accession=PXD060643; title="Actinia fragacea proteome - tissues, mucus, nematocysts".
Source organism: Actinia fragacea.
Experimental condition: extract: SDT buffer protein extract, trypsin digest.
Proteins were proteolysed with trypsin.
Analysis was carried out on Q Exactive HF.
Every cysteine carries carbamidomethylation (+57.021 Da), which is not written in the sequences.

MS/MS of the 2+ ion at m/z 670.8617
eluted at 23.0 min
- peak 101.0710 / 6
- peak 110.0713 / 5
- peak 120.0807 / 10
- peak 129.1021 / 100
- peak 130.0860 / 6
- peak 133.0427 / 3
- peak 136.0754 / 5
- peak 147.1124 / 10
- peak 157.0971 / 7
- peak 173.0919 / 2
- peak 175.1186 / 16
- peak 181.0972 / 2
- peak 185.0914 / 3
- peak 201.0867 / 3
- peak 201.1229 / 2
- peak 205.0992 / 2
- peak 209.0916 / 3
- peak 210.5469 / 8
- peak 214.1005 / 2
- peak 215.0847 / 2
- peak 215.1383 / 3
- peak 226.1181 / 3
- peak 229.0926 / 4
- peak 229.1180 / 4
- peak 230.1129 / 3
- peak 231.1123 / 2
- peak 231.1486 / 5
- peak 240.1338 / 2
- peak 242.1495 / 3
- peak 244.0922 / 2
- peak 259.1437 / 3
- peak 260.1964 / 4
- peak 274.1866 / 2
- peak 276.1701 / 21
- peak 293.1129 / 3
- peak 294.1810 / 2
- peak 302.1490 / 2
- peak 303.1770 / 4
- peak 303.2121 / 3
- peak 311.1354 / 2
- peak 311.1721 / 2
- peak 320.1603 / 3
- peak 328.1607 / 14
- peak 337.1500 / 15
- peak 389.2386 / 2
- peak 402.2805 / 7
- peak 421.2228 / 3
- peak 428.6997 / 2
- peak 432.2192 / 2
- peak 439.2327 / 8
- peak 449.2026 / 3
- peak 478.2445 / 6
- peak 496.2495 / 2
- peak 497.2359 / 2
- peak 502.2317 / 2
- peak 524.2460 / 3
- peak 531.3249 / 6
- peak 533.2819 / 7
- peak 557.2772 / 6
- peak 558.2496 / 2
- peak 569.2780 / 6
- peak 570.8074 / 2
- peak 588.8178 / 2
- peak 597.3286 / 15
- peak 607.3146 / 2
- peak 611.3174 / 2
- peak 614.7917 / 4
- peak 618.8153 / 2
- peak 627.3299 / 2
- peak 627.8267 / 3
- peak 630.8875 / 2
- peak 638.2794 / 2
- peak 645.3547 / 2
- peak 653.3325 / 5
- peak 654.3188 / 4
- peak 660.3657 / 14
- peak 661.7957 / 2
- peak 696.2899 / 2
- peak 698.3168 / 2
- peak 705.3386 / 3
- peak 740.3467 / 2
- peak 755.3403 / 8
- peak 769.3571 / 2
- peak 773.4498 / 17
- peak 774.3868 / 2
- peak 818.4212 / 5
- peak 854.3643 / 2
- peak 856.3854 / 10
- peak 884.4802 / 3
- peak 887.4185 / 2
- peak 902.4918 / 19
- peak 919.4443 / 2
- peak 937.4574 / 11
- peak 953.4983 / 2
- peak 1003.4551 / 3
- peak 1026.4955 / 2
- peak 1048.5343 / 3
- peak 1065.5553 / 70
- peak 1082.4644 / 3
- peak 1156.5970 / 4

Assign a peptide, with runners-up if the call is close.
#1 FKYEIEEVRK [firm, 99%]

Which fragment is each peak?
129.1021 [y1-18], 1065.5553 [y8], 276.1701 [b2], 902.4918 [y7], 773.4498 [y6], 597.3286 [y9^2+], 660.3657 [y5], 120.0807 [immonium F], 147.1124 [y1], 439.2327 [b3], 533.2819 [y8^2+], 402.2805 [y3], 130.0860 [y1-17], 531.3249 [y4], 136.0754 [immonium Y], 259.1437 [b2-17], 1048.5343 [y8-17], 303.2121 [y2], 884.4802 [y7-18], 421.2228 [b3-18], 588.8178 [y9-17^2+]

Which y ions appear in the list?
y1, y2, y3, y4, y5, y6, y7, y8 and y9.

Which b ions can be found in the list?
b2 and b3.

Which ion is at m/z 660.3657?
m/z 660.3657 = y5; the last 5 residues (EEVRK), charge 1+.

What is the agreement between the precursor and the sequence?
The theoretical m/z is 670.8641, which gives an error of -3.5 ppm.